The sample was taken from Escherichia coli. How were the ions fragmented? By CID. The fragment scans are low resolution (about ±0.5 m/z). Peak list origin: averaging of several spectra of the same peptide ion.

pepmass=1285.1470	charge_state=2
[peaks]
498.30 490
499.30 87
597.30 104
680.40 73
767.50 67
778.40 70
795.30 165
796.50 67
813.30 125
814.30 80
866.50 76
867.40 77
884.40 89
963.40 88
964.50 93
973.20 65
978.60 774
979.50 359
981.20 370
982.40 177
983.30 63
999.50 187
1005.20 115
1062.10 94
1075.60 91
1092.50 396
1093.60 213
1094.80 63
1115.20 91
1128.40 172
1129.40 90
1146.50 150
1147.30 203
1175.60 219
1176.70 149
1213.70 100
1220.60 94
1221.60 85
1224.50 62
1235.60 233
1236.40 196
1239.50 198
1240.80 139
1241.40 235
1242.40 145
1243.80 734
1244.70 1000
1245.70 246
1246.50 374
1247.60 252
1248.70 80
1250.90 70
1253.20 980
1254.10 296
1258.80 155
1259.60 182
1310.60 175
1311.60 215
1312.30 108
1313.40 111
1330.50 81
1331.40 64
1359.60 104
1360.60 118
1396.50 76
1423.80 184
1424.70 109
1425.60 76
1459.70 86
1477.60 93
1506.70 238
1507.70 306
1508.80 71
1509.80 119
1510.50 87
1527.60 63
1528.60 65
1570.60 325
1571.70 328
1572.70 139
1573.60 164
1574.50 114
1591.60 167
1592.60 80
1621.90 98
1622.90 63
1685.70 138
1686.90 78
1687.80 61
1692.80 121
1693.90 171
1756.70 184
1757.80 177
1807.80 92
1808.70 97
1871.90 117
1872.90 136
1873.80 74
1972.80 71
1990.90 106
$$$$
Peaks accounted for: 498.30 y4+ | 597.30 y5+ | 767.50 y7+ | 978.60 y9+ | 1092.50 y10+ | 1239.50 y11+ | 1310.60 y12+ | 1423.80 y13+ | 1570.60 y14+ | 1685.70 y15+ | 1756.70 y16+ | 1871.90 y17+ | 1005.20 y18++ | 1062.10 y19++ | 1147.30 y21++ | 1220.60 y22++ | 813.30 b7+ | 884.40 b8+ | 999.50 b9+ | 1146.50 b10+ | 1259.60 b11+ | 1330.50 b12+ | 1477.60 b13+ | 1591.60 b14+ | 1972.80 b18+ | 1075.60 y10-NH3+ | 1990.90 y18-H2O+ | 680.40 b6-H2O+ | 795.30 b7-H2O+ | 866.50 b8-H2O+ | 867.40 b8-NH3+ | 981.20 b9-H2O+ | 1128.40 b10-H2O+ | 1241.40 b11-H2O+ | 1313.40 b12-NH3+ | 1573.60 b14-H2O+ | 499.30 y4+ isotope | 814.30 b7+ isotope | 979.50 y9+ isotope | 1093.60 y10+ isotope | 1242.40 b11-H2O+ isotope | 1331.40 b12+ isotope | 1424.70 y13+ isotope | 1571.70 y14+ isotope | 1574.50 b14-H2O+ isotope | 1592.60 b14+ isotope | 1757.80 y16+ isotope | 1872.90 y17+ isotope
Candidate sequences:
1. EFGINHDADFLAM[Oxidation]NPNGLVPLLR (high, 99%)
Mods: oxidation on M13
Chemical formula: C115H177N31O34S
Theoretical neutral mass: 2568.2795 Da
Bonds covered: 16 of 22
Organism: Escherichia coli
Order taken from the database: G3-I4, P15-N16, G17-L18, P20-R23